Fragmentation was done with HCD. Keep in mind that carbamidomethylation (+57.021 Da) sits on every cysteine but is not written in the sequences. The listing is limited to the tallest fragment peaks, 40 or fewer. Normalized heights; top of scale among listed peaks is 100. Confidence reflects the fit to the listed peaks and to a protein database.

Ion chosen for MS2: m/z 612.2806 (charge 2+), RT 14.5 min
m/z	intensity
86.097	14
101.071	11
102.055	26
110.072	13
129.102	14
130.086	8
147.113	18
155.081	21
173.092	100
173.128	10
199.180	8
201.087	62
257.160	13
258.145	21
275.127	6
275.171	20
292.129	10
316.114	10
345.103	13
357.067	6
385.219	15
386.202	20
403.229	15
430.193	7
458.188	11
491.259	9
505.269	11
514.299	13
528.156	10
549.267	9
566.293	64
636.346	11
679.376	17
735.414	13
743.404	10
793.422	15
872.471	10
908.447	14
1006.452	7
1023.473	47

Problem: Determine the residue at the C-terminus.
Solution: That is lysine (K).

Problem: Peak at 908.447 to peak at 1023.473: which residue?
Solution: Observed difference: 115.026. Matching residue: aspartate (D). Residue mass: 115.027.

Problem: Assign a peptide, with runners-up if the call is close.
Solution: AEDDNIYQQK (almost certain)

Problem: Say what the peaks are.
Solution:
147.113,y1
275.171,y2
403.229,y3
566.293,y4
679.376,y5
793.422,y6
908.447,y7
1023.473,y8
201.087,b2
316.114,b3
129.102,y1-H2O
130.086,y1-NH3
257.160,y2-H2O
258.145,y2-NH3
385.219,y3-H2O
386.202,y3-NH3
549.267,y4-NH3
1006.452,y8-NH3
528.156,b5-NH3
173.092,a2
292.129,internal YQ
345.103,internal DDN
458.188,internal DDNI
86.097,L/I immonium
101.071,Q immonium
102.055,E immonium

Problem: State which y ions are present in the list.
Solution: y1, y2, y3, y4, y5, y6, y7 and y8.

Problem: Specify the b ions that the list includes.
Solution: b2 and b3.

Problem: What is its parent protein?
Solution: Ubiquitin thioesterase OTUB1 (OTUB1, Q96FW1), residues 62 to 71.

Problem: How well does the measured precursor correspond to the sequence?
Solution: Since the calculated m/z is 612.2806, the error works out to 0.0 ppm.